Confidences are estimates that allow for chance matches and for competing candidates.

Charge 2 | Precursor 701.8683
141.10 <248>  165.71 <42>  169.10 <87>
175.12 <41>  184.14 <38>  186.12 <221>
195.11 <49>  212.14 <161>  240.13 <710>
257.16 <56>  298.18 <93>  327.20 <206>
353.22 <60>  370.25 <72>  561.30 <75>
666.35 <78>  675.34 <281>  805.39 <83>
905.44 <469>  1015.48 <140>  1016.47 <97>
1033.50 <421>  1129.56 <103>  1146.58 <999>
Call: (cam)-AKLQTENGELSR
Match probability: 45%
Could also be: AK(cam)LQTENGELSR, 40%
Protein match: Myosin-7 (Myh7, Q91Z83)
Species: Mus musculus
Peak identities (best match): {"175.12": "y1", "561.30": "y5", "675.34": "y6", "905.44": "y8", "1033.50": "y9", "1146.58": "y10", "257.16": "b2", "370.25": "b3", "1015.48": "y9-H2O", "1016.47": "y9-NH3", "1129.56": "y10-NH3", "240.13": "b2-NH3", "353.22": "b3-NH3"}

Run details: Sample organism: Mus musculus. Digestion of the proteins employed trypsin. The data come from Q Exactive.